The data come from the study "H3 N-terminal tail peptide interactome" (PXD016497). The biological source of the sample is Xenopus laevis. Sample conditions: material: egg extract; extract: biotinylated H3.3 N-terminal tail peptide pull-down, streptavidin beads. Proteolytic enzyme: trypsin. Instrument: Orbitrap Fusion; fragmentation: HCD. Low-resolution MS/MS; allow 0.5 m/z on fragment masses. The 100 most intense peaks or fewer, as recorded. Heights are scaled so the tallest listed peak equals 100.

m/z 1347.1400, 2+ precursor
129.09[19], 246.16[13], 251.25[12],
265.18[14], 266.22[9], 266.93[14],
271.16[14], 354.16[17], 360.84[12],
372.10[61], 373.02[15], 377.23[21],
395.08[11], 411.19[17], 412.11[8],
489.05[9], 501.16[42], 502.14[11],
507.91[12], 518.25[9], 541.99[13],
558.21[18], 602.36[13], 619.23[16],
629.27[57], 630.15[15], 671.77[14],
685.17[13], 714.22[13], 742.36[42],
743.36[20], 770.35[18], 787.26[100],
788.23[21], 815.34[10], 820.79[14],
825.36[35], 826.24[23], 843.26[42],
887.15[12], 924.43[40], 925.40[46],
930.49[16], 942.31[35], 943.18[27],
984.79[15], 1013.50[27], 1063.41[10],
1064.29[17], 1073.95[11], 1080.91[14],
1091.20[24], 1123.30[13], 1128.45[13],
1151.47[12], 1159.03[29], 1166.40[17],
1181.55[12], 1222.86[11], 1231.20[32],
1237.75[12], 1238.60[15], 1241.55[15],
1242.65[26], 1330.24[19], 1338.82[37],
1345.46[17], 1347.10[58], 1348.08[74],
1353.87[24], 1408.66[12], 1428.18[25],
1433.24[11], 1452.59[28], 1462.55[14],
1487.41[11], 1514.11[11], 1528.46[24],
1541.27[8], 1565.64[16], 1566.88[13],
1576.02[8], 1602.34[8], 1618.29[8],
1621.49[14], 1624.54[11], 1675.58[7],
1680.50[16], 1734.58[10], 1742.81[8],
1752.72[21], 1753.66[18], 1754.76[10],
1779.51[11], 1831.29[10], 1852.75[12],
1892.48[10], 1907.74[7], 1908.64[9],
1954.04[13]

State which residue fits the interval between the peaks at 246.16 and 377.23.
The interval measures 131.07 and matches methionine (M), residue mass 131.04.

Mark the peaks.
246.16 (y(2) +VK) | 377.23 (y(3) +M) | 619.23 (y(5) +NQ) | 787.26 (y(7) +PA) | 1063.41 (y(9) +FE) | 1166.40 (y(10) +C) | 1237.75 (y(11) +A) | 1452.59 (y(13) +TN) | 1565.64 (y(14) +I) | 1680.50 (y(15) +D) | 372.10 (b(3) +AYH) | 501.16 (b(4) +E) | 629.27 (b(5) +Q) | 742.36 (b(6) +L) | 843.26 (b(7) +T) | 942.31 (b(8) +V) | 1013.50 (b(9) +A) | 1128.45 (b(10) +D) | 1241.55 (b(11) +I) | 129.09 (y(1)-H2O) | 770.35 (y(7)-NH3) | 354.16 (b(3)-H2O) | 825.36 (b(7)-H2O) | 924.43 (b(8)-H2O) | 925.40 (b(8)-NH3) | 714.22 (a(6)) | 815.34 (a(7)) | 373.02 (b(3) 13C) | 502.14 (b(4) 13C) | 630.15 (b(5) 13C) | 743.36 (b(6) 13C) | 788.23 (y(7) 13C)

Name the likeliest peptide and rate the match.
AYHEQLTVADITNACFEPANQMVK
Confidence: 0.99
Also possible: nothing close

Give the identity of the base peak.
Assignment for m/z 787.26: y(7), i.e. the last 7 residues (PANQMVK), charge 1+.

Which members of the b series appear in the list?
b3, b4, b5, b6, b7, b8, b9, b10 and b11.

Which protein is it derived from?
Tubulin alpha chain (tuba, P08537), residues 281 to 304; the same sequence is also encoded elsewhere (other genes: 1).

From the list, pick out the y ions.
y2, y3, y5, y7, y9, y10, y11, y13, y14 and y15.